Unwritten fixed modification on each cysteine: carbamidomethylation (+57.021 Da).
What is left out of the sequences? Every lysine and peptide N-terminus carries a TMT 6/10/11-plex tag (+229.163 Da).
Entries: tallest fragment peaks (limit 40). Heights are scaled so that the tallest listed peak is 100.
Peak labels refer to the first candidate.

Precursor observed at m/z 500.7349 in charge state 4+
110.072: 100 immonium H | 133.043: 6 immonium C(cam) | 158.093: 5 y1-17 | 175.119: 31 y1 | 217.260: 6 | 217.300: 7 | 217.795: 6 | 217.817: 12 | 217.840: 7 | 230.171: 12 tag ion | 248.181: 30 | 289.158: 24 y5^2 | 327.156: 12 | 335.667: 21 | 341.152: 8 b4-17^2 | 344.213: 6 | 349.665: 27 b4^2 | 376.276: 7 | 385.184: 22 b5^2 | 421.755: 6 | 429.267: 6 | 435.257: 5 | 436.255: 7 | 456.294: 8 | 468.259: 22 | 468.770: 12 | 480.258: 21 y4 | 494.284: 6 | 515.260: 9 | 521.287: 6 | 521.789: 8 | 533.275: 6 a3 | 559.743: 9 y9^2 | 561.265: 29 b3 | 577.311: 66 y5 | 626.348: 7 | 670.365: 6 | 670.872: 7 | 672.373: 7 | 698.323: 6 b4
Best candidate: CGNHAICNNH[+15.9949]PGTFR - 65%; else none of these - 35%
Observed mass: 1998.910 Da

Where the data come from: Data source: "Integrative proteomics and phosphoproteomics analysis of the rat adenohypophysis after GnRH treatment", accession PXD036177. The biological material was derived from Rattus norvegicus. Experimental condition: material: adenohypophysis; multiplexed conditions: negative control and GnRH (gonadorelin) treated. The peptides result from digestion with trypsin. Which instrument and fragmentation? Q Exactive HF and HCD.